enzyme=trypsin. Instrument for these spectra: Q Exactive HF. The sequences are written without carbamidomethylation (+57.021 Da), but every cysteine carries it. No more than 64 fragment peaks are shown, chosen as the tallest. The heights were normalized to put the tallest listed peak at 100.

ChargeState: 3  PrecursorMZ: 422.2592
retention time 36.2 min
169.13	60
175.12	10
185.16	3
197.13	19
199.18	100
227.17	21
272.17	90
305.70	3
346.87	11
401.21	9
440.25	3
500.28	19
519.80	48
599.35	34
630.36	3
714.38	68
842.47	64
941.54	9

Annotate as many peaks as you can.
mz,ion
175.12,y1
272.17,y2
401.21,y3
500.28,y4
599.35,y5
714.38,y6
842.47,y7
941.54,y8
519.80,y9++
346.87,y9+++
227.17,b2
199.18,a2
169.13,internal-PV-CO
197.13,internal-PV
440.25,internal-PVKD

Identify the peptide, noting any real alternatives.
ILPVKDVVEPR
Confidence: high